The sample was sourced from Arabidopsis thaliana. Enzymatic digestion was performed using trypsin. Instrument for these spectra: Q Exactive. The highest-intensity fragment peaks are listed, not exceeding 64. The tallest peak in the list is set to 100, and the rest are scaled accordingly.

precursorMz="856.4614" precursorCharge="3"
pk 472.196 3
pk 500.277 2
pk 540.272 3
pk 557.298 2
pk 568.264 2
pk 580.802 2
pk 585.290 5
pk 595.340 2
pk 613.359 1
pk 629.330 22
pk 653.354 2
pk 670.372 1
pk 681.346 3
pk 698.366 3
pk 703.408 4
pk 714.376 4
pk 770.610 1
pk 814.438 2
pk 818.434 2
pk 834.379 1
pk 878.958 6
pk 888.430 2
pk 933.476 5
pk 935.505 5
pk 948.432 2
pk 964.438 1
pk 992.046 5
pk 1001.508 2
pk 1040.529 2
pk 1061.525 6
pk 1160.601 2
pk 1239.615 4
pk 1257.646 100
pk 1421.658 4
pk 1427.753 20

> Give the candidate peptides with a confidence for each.
LEDNLLIETVGIPVQDDEKGITR
Est. probability: 99%

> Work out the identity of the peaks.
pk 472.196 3 b4
pk 500.277 2 n/a
pk 540.272 3 n/a
pk 557.298 2 a5
pk 568.264 2 b5-NH3
pk 580.802 2 y10^2+
pk 585.290 5 b5
pk 595.340 2 n/a
pk 613.359 1 n/a
pk 629.330 22 y11^2+
pk 653.354 2 n/a
pk 670.372 1 n/a
pk 681.346 3 b6-NH3
pk 698.366 3 b6
pk 703.408 4 y6
pk 714.376 4 y13^2+
pk 770.610 1 n/a
pk 814.438 2 y15^2+
pk 818.434 2 y7
pk 834.379 1 n/a
pk 878.958 6 y16^2+
pk 888.430 2 n/a
pk 933.476 5 y8
pk 935.505 5 y17^2+
pk 948.432 2 n/a
pk 964.438 1 n/a
pk 992.046 5 y18^2+
pk 1001.508 2 n/a
pk 1040.529 2 n/a
pk 1061.525 6 y9
pk 1160.601 2 y10
pk 1239.615 4 y11-H2O
pk 1257.646 100 y11
pk 1421.658 4 n/a
pk 1427.753 20 y13

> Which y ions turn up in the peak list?
y6, y7, y8, y9, y10, y11, y13, y15, y16, y17 and y18.